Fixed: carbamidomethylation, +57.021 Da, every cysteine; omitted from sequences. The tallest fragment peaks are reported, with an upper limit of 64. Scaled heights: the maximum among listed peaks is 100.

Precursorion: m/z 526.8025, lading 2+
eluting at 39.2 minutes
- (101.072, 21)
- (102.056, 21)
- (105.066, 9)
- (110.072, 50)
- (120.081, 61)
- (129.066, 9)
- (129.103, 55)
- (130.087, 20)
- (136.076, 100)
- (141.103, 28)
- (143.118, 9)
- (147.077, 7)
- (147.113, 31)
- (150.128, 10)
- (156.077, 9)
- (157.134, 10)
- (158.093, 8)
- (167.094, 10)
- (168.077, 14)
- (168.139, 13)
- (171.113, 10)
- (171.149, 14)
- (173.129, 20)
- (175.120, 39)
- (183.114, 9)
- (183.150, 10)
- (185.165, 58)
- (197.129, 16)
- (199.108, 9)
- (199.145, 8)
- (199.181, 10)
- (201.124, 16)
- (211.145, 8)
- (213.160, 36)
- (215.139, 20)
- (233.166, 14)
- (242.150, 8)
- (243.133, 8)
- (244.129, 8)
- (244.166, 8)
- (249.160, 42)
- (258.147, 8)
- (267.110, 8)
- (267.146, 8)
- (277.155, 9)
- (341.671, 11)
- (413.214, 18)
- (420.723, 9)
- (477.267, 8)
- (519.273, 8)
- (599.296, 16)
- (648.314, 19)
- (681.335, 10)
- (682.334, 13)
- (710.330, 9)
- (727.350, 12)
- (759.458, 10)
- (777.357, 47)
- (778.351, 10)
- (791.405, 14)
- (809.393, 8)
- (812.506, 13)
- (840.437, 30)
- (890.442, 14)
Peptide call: VLLQWHEK (99%)
Mods: none
Molecular formula: C50H77N13O12
Explained intensity: 34%
Cleavages seen: 6 of 7
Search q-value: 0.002
Protein match: Actin-related protein 2/3 complex subunit 5-like protein (ARPC5L, Q9BPX5)
Protein's organism: Homo sapiens
Neutral mass: 1051.590 Da
Peptide ends: one end was not made by the enzyme
Residues whose order the peaks leave open: H6-E7
Assigned peaks:
101.072	Imm-Q
102.056	Imm-E
110.072	Imm-H
129.103	y(1)-H2O
130.087	y(1)-NH3
147.113	y(1)
185.165	a(2)
213.160	b(2)
258.147	y(2)-H2O
413.214	y(3)
420.723	y(6)++
477.267	y(7)++
599.296	y(4)
710.330	y(5)-NH3
727.350	y(5)
840.437	y(6)

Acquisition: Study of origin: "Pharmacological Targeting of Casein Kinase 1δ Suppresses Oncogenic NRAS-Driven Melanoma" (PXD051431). The biological material was derived from Homo sapiens. Conditions of this sample: strain: SK-MEL-103; material: cells; treatment: bait: FLAG-S-NRAS Q61R; extract: tandem affinity purification (anti-FLAG then S-protein). Digestion was done with trypsin. These are HCD spectra acquired on Q Exactive.